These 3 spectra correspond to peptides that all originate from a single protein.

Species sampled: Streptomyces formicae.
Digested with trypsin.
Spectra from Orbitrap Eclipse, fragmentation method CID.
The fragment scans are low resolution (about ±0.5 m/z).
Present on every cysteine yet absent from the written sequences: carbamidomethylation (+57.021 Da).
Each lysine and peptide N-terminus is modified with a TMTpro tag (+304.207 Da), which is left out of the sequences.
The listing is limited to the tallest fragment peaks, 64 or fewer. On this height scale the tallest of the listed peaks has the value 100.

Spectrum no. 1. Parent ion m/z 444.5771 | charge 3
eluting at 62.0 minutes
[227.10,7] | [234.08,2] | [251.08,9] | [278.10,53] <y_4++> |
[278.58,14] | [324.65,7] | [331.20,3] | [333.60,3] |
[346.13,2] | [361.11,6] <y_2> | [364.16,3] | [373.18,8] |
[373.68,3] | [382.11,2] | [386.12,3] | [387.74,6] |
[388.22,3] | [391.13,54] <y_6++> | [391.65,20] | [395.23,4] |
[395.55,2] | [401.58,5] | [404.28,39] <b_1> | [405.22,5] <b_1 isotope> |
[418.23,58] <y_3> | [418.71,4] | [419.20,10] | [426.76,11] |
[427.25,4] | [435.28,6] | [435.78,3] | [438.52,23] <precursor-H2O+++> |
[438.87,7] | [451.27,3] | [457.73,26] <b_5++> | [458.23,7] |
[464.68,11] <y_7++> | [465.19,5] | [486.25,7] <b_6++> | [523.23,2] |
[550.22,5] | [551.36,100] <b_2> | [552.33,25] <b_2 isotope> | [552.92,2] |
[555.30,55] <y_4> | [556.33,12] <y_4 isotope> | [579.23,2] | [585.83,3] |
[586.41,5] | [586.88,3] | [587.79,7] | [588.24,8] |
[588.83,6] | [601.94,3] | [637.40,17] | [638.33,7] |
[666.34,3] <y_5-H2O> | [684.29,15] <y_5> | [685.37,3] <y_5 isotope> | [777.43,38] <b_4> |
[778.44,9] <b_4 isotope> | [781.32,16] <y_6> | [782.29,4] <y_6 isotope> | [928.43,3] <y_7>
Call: VFPEHGWR (prob. 99%)

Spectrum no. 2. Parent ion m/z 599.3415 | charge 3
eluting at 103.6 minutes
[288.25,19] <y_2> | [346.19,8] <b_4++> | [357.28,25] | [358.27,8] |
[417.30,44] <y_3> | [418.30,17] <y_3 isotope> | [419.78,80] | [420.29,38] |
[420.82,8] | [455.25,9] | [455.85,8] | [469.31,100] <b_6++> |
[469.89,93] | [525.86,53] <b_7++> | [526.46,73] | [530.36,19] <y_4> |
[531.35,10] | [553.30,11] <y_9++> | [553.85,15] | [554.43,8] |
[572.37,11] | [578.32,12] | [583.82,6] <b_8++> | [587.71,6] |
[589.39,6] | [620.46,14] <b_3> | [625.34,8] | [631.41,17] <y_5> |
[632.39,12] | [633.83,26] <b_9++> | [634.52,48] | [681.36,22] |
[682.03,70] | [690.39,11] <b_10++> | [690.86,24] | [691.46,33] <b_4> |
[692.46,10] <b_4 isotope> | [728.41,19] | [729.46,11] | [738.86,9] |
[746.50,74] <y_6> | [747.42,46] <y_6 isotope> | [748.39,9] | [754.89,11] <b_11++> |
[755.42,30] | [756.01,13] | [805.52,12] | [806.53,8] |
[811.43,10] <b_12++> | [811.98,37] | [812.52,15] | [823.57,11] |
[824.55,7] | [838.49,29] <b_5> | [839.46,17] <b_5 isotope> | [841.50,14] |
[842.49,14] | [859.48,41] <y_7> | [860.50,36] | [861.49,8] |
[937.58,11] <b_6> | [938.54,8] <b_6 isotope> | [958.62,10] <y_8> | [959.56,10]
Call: TTLAM[Oxidation]VLDTLEIR (prob. 99%)

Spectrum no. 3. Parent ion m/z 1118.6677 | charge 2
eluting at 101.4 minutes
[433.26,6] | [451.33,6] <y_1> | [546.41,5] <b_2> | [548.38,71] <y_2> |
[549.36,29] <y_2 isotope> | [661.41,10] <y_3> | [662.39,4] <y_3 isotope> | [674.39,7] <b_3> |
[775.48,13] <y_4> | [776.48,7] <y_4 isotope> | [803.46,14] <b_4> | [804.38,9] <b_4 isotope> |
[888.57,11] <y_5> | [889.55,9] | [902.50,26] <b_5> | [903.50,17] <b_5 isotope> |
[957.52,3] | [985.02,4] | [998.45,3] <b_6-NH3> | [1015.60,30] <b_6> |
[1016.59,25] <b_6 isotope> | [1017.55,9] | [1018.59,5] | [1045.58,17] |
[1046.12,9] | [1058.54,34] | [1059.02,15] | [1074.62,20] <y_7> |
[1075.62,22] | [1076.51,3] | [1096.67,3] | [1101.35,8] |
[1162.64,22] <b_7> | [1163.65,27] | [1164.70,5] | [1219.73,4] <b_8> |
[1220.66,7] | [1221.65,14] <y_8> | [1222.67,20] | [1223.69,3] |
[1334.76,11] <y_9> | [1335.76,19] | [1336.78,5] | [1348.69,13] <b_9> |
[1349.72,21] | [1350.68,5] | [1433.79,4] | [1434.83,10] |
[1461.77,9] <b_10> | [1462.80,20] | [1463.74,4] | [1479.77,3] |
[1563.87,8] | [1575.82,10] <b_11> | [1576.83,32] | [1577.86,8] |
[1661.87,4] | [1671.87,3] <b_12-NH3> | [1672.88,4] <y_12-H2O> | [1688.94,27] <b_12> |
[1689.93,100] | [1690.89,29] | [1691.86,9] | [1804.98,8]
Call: QLQEVLFGELNLPK (prob. 99%)

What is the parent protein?
DNA polymerase I (polA, A0A291Q672).

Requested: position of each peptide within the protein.
TTLAMVLDTLEIR (287-299), VFPEHGWR (415-422), QLQEVLFGELNLPK (569-582).

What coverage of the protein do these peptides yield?
4% of the protein: 35 of 913 residues.